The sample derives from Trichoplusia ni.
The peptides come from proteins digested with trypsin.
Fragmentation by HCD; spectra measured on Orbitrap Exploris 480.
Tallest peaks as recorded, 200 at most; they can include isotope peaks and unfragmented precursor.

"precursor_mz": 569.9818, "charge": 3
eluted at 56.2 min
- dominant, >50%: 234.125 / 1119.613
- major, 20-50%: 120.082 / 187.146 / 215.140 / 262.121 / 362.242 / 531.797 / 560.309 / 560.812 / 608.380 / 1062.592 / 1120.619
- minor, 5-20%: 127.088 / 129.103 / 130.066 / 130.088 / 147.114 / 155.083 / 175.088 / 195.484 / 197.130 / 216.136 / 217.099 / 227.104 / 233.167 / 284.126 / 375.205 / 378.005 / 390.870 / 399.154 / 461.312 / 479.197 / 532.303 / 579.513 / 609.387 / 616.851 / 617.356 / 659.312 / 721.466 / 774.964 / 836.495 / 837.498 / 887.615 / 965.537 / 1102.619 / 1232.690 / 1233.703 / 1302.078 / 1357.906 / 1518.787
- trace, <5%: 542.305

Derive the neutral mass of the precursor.
The value is 1706.924 Da, the product of (m/z − 1.00728) and 3.

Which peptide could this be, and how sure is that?
NFLTIGPEDIFVSKK
Estimated probability: 0.99

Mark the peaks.
120.082 F immonium; 127.088 internal GP-CO; 129.103 y1-H2O; 130.088 y1-NH3; 147.114 y1; 155.083 internal GP; 187.146 internal LT-CO; 197.130 internal LT-H2O; 215.140 internal LT; 216.136 internal SK; 227.104 internal PE; 234.125 a2; 262.121 b2; 284.126 internal GPE; 362.242 y3; 375.205 b3; 399.154 internal GPED; 461.312 y4; 531.797 y9++; 532.303 y9++ M+1; 560.309 y10++; 560.812 y10++ M+1; 608.380 y5; 609.387 y5 M+1; 616.851 y11++; 617.356 y11++ M+1; 721.466 y6; 836.495 y7; 837.498 y7 M+1; 965.537 y8; 1062.592 y9; 1119.613 y10; 1120.619 y10 M+1; 1232.690 y11; 1233.703 y11 M+1

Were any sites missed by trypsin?
Missed cleavages: 1; C-terminal to K14.

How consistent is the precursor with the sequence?
The m/z should be 569.9821 in theory, so the error is -0.4 ppm.

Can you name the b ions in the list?
b2 and b3.